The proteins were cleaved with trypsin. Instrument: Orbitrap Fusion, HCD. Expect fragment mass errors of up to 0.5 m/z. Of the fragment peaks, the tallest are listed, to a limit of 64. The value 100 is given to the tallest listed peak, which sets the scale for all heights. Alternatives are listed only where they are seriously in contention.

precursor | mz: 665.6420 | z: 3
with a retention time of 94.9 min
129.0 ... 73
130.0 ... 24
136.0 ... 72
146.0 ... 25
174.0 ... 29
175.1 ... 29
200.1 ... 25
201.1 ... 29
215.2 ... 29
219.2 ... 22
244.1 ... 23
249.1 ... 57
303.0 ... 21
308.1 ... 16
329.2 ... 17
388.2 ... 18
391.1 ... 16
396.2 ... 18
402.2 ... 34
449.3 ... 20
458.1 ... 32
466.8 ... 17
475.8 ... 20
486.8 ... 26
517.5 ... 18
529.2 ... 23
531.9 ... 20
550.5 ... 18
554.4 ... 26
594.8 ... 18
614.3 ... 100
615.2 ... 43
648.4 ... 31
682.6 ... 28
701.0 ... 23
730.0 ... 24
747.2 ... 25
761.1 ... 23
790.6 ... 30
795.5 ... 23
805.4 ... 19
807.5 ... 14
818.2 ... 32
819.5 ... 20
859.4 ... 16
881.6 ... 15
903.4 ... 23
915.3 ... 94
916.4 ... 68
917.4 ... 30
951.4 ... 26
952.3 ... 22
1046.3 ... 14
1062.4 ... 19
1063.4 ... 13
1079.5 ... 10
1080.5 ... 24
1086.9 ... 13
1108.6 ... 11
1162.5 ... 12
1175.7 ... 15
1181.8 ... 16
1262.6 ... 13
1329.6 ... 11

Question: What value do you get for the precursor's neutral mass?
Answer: 1993.904 Da, found by subtracting 1.00728 from the m/z and multiplying the difference by 3.

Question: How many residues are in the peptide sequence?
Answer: Peptide length = 18 residues.

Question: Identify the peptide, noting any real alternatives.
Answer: {"GGVDMFVENMPGFPDNIR": "99%"}

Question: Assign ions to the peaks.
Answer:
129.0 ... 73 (none)
130.0 ... 24 (none)
136.0 ... 72 (none)
146.0 ... 25 (none)
174.0 ... 29 (none)
175.1 ... 29 (y1)
200.1 ... 25 (none)
201.1 ... 29 (none)
215.2 ... 29 (none)
219.2 ... 22 (none)
244.1 ... 23 (none)
249.1 ... 57 (none)
303.0 ... 21 (none)
308.1 ... 16 (none)
329.2 ... 17 (b4)
388.2 ... 18 (none)
391.1 ... 16 (none)
396.2 ... 18 (none)
402.2 ... 34 (y3)
449.3 ... 20 (none)
458.1 ... 32 (y8²⁺)
466.8 ... 17 (none)
475.8 ... 20 (none)
486.8 ... 26 (none)
517.5 ... 18 (none)
529.2 ... 23 (none)
531.9 ... 20 (b10-H2O²⁺)
550.5 ... 18 (none)
554.4 ... 26 (none)
594.8 ... 18 (none)
614.3 ... 100 (y5)
615.2 ... 43 (y5 iso1)
648.4 ... 31 (none)
682.6 ... 28 (none)
701.0 ... 23 (none)
730.0 ... 24 (none)
747.2 ... 25 (none)
761.1 ... 23 (none)
790.6 ... 30 (none)
795.5 ... 23 (none)
805.4 ... 19 (none)
807.5 ... 14 (none)
818.2 ... 32 (y7)
819.5 ... 20 (none)
859.4 ... 16 (none)
881.6 ... 15 (none)
903.4 ... 23 (none)
915.3 ... 94 (y8)
916.4 ... 68 (y8 iso1)
917.4 ... 30 (none)
951.4 ... 26 (none)
952.3 ... 22 (none)
1046.3 ... 14 (y9)
1062.4 ... 19 (b10-H2O)
1063.4 ... 13 (b10-H2O iso1)
1079.5 ... 10 (none)
1080.5 ... 24 (b10)
1086.9 ... 13 (none)
1108.6 ... 11 (none)
1162.5 ... 12 (none)
1175.7 ... 15 (none)
1181.8 ... 16 (none)
1262.6 ... 13 (none)
1329.6 ... 11 (none)

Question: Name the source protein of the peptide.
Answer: Adipocyte plasma membrane-associated protein (apmap.L, A0A1L8G7U4), residues 293 to 310.

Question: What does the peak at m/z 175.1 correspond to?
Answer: Peak m/z 175.1 -> y1: the last residue (R), charge 1+.

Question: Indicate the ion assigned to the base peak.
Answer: The peak at m/z 614.3 is the ion y5, which here means the last 5 residues (PDNIR), charge 1+.

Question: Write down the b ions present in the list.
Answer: b4 and b10.